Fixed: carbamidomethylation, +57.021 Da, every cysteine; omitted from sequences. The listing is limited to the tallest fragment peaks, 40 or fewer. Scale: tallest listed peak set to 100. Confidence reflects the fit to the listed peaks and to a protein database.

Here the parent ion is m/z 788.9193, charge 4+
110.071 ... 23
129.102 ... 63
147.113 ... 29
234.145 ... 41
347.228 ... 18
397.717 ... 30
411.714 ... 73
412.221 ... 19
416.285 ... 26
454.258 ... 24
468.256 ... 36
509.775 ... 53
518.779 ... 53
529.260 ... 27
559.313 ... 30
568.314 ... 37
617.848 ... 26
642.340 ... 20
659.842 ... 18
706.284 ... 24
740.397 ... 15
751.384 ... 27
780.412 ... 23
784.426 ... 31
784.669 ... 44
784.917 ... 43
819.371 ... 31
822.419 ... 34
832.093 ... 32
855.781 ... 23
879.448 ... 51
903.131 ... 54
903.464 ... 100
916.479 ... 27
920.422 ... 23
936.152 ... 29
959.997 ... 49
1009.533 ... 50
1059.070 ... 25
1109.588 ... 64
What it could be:
#1 IERQGTHITVVSHSRPVGHCLEAAAVLSK (very strong, 99%)
Mods: only the fixed ones
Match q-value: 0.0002
Species: Homo sapiens
Precursor neutral mass: 3151.648 Da
Marked peaks:
903.464: b25+++ isotope
411.714: b7++
1109.588: y21++
129.102: y1-H2O+
903.131: b25+++
518.779: b9++
509.775: b9-H2O++
879.448: b24+++
1009.533: y19++
959.997: y18++
784.669: precursor-NH3++++
784.917: precursor-NH3++++ isotope
234.145: y2+
568.314: b10++
468.256: b8++
822.419: b7+
832.093: b22+++
784.426: precursor-H2O++++
559.313: b10-H2O++
936.152: b26+++
147.113: y1+
916.479: y17++
751.384: b20+++
617.848: b11++
1059.070: y20++
110.071: imm. H
855.781: b23+++
347.228: y3+

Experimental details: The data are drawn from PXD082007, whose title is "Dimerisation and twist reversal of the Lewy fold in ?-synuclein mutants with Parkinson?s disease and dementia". Source organism: Homo sapiens. Experimental condition: material: brain; extract: sarkosyl-insoluble fraction; method: label-free LC-MS/MS, Q Exactive Plus. Enzymatic digestion was performed using trypsin. Precursors were fragmented using HCD.